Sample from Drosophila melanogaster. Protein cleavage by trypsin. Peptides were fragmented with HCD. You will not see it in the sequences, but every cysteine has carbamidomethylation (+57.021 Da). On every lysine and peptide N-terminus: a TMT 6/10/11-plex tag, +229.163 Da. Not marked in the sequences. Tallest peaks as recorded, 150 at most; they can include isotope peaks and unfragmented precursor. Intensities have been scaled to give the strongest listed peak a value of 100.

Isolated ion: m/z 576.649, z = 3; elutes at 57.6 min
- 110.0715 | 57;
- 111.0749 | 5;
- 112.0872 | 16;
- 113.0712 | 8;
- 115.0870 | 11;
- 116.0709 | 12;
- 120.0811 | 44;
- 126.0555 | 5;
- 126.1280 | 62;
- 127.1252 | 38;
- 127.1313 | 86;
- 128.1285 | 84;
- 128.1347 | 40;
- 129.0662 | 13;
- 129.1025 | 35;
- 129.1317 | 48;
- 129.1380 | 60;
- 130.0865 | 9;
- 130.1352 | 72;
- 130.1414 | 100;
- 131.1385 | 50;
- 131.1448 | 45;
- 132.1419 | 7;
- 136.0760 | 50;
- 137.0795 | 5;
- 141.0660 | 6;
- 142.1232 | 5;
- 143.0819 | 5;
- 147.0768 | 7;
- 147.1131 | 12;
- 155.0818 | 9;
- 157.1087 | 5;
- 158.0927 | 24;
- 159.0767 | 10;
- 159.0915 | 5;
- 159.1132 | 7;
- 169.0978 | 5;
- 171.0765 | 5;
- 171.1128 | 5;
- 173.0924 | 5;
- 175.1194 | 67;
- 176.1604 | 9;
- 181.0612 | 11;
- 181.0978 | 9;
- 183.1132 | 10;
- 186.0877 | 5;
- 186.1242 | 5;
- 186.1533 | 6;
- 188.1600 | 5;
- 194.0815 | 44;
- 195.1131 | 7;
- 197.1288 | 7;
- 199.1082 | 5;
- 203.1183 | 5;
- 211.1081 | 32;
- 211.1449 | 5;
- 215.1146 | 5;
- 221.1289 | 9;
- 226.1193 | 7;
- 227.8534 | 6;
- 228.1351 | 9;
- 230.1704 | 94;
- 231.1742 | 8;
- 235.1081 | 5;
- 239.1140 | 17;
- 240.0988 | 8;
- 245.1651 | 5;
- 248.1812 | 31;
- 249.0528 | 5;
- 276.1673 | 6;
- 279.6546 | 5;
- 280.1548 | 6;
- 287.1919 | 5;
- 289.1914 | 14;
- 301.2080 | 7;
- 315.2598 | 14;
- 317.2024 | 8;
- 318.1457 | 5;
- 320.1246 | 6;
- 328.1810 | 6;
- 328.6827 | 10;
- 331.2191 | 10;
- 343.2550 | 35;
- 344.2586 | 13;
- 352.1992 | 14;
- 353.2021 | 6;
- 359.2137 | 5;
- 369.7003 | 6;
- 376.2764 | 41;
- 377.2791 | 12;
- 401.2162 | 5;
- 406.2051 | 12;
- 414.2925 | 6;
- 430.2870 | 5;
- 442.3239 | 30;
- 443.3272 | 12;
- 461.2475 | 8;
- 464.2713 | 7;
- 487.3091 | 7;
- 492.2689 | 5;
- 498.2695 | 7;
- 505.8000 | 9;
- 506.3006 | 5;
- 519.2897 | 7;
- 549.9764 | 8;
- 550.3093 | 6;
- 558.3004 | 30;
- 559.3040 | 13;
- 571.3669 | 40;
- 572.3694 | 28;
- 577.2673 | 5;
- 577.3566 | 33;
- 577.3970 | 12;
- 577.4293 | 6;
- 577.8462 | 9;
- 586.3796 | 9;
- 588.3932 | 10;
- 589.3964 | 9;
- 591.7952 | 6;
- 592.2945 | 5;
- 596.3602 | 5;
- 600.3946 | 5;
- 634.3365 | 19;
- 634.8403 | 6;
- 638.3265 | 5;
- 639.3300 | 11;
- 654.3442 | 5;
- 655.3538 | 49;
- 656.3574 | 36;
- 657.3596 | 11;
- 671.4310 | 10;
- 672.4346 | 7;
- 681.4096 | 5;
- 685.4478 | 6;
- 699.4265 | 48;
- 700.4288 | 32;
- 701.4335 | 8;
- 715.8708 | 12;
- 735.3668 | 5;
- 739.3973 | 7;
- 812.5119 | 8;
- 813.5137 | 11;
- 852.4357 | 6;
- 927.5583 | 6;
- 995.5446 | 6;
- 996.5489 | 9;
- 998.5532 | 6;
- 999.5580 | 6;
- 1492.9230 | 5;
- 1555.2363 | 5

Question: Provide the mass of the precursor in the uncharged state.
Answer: 1726.925 Da, which is the difference m/z − 1.00728 multiplied by 3.

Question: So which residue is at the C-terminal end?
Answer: It is arginine (R).

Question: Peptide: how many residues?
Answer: Number of residues: 13.

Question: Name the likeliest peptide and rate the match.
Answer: IVEQLNM(ox)PPTGQR
Confidence: 0.99

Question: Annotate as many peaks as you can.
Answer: 112.0872 -> immonium R-NH3 | 126.1280 -> reporter ion | 127.1252 -> reporter ion | 127.1313 -> reporter ion | 128.1285 -> reporter ion | 128.1347 -> reporter ion | 129.1317 -> reporter ion | 129.1380 -> reporter ion | 130.1352 -> reporter ion | 130.1414 -> reporter ion | 131.1385 -> reporter ion | 131.1448 -> reporter ion | 132.1419 -> reporter ion 13C | 157.1087 -> y1-H2O | 158.0927 -> y1-NH3 | 175.1194 -> y1 | 230.1704 -> tag ion | 231.1742 -> tag ion 13C | 279.6546 -> y5++ | 315.2598 -> a1 | 328.1810 -> y6++ | 343.2550 -> b1 | 344.2586 -> b1 13C | 442.3239 -> b2 | 443.3272 -> b2 13C | 461.2475 -> y4 | 558.3004 -> y5 | 559.3040 -> y5 13C | 571.3669 -> b3 | 572.3694 -> b3 13C | 638.3265 -> y6-NH3 | 655.3538 -> y6 | 656.3574 -> y6 13C | 657.3596 -> y6 13C2 | 671.4310 -> a4 | 672.4346 -> a4 13C | 681.4096 -> b4-H2O | 699.4265 -> b4 | 700.4288 -> b4 13C | 701.4335 -> b4 13C2 | 812.5119 -> b5 | 852.4357 -> y8-CH4SO

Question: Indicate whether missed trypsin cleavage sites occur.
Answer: It has none.

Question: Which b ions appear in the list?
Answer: b1, b2, b3, b4 and b5.